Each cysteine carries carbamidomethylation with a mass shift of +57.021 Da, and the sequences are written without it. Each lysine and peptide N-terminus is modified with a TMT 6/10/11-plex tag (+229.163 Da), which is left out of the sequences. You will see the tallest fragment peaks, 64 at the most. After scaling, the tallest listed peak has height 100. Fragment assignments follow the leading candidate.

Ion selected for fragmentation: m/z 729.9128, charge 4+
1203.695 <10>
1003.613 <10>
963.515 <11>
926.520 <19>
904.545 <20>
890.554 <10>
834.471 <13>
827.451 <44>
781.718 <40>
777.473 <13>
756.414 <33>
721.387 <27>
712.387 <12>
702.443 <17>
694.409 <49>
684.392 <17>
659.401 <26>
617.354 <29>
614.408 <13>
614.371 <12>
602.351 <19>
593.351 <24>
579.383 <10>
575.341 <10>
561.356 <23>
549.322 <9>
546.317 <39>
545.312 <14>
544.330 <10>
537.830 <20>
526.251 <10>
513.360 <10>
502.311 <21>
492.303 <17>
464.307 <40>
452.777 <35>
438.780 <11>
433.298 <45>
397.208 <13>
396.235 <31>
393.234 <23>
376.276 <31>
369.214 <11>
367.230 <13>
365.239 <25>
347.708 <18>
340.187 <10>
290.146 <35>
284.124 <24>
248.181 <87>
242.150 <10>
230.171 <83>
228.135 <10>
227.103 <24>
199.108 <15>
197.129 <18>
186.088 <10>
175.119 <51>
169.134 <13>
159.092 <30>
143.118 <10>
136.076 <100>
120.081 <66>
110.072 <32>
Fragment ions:
y1 +K	376.276
y2 +G	433.298
y3 +Q	561.356
y4 +C	721.387
y5 +L	834.471
y6 +E	963.515
b1 +H	367.230
b3 +LV	579.383
b4 +D	694.409
b4²⁺	347.708
b5²⁺ +P	396.235
b6 +L	904.545
b6²⁺	452.777
b7 +V	1003.613
b7²⁺	502.311
b8²⁺ +A	537.830
b9 +E	1203.695
b9²⁺	602.351
y3-NH3	544.330
b9-H2O²⁺	593.351
internal PEG	284.124
internal LPE	340.187
internal LPEG	397.208
internal PEGIE	526.251
immonium H	110.072
whole tag	230.171
Best match: HLVDPLVAELQLPEGIELCQGK
How sure: 99%
Alternatives: none close
Calculated mass: 2915.6196 Da
Error: +0.9 ppm
Intensity explained: 39%
Backbone bonds with an ion: 14 of 21
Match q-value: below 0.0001
Source protein: Peptidase M14, carboxypeptidase A (SEC0015, Q8KPU3)
Protein positions: 478-499
Organism: Synechococcus elongatus
Measured neutral mass: 2915.622 Da

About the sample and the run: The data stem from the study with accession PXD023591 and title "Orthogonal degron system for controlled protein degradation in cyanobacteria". Source species: Synechococcus elongatus PCC 7942 = FACHB-805. The sample: strain: PCC 7942; method: TMT labelling, nanoLC-MS/MS Q Exactive HF-X, HCD DDA; mixed conditions: uninduced, 2 h induced, 4 h induced degron system (3 replicates each). Proteins were cut into peptides with trypsin.